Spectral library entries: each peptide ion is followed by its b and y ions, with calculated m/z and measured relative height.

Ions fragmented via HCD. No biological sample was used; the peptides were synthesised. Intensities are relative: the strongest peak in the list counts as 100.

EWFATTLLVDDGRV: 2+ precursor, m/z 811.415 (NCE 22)
316.129 49 b2
331.209 15 y3
446.236 8 y4
463.198 29 b3
534.235 15 b4
561.263 81 y5
635.282 15 b5
653.854 7 y12++
660.331 87 y6
736.330 7 b6
752.875 17 b13++
773.415 100 y7
849.414 15 b7
886.499 49 y8
962.498 19 b8
987.547 52 y9
1061.567 15 b9
1088.595 60 y10
1159.632 41 y11
1306.700 43 y12

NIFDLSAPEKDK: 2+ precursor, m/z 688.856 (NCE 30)
147.113 21 y1
228.134 80 b2
262.140 8 y2
375.203 17 b3
390.235 10 y3
444.245 6 y8++
490.230 22 b4
501.759 4 y9++
575.293 52 y10++
603.314 11 b5
616.330 53 y5
631.835 10 y11++
687.367 25 y6
690.346 6 b6
774.399 48 y7
858.436 5 b8
887.483 31 y8
1002.510 47 y9
1149.579 100 y10

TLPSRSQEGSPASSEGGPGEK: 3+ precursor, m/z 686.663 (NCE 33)
147.113 4 y1
215.139 17 b2
424.193 1 y9++
430.230 9 y4
487.251 5 y5
508.238 33 y11++
544.273 15 y6
551.754 2 y12++
673.315 8 y7
760.347 29 y8
830.382 23 y17++
847.379 53 y9
873.898 5 y18++
899.458 2 b8
918.416 13 y10
922.424 100 y19++
956.438 3 b20++
1015.469 25 y11
1043.512 11 b10
1102.501 4 y12

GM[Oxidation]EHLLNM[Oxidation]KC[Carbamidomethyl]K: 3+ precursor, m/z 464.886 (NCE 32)
147.113 35 y1
205.064 21 b2
307.143 100 y2
334.107 5 b3
348.662 26 y5++
405.204 21 y6++
406.192 16 b7++
435.238 17 y3
461.746 9 y7++
471.166 17 b4
530.276 30 y8++
543.757 6 b9++
582.274 16 y4
584.250 27 b5
594.797 28 y9++
668.315 17 y10++
696.317 48 y5
809.401 11 y6
811.377 10 b7

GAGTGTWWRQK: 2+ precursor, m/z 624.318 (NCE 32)
129.066 25 b2
147.113 15 y1
186.087 23 b3
275.171 8 y2
287.135 20 b4
344.156 6 b5
402.219 11 y5++
431.272 42 y3
445.204 4 b6
452.743 14 y6++
481.254 32 y7++
487.236 2 b9++
531.778 34 y8++
560.288 79 y9++
595.807 20 y10++
617.352 81 y4
803.431 80 y5
904.479 42 y6
961.500 100 y7
973.464 16 b9
1062.548 14 y8
1101.522 14 b10
1119.569 35 y9

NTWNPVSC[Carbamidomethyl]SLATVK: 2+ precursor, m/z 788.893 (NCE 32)
147.113 6 y1
216.098 24 b2
246.181 4 y2
347.229 8 y3
402.177 19 b3
418.266 9 y4
516.220 6 b4
531.287 14 y10++
531.350 2 y5
588.308 1 y11++
613.273 1 b5
618.382 7 y6
712.341 1 b6
778.413 8 y7
799.373 2 b7
865.445 30 y8
964.513 8 y9
1061.566 100 y10
1175.609 29 y11
1361.688 6 y12

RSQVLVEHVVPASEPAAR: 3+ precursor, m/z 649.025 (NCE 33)
175.119 15 y1
292.679 1 b5++
399.709 7 y8++
406.735 2 b7++
414.246 14 y4
475.264 98 b8++
524.799 32 b9++
574.333 8 b10++
584.352 7 b5
630.321 6 y6
683.420 9 b6
701.358 7 y7
798.410 100 y8
812.462 46 b7
897.479 27 y9
949.521 9 b8
996.547 6 y10
1048.590 2 b9
1147.658 3 b10

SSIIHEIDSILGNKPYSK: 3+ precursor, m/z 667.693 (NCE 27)
147.113 18 y1
175.071 7 b2
199.108 8 y3++
234.145 9 y2
288.155 18 b3
397.214 12 y7++
401.239 7 b4
453.756 21 y8++
494.261 19 y4
538.298 11 b5
548.288 9 b10++
553.814 15 y10++
633.340 7 b12++
667.869 100 y12++
732.391 23 y13++
736.399 20 y6
793.420 57 y7
800.920 70 y14++
857.462 31 y15++
895.452 11 b8
906.504 28 y8
914.004 9 y16++
982.484 24 b9
1095.568 10 b10

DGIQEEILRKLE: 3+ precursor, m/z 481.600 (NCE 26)
148.060 7 y1
173.056 4 b2
261.145 2 y2
273.174 1 y4++
286.140 7 b3
329.716 1 y5++
386.258 3 y6++
389.239 1 y3
414.198 1 b4
450.779 5 y7++
515.301 31 y8++
545.341 1 y4
579.330 100 y9++
591.828 1 b10++
635.872 13 y10++
648.370 1 b11++
658.425 1 y5
664.383 4 y11++
771.509 1 y6
900.551 1 y7
1029.594 1 y8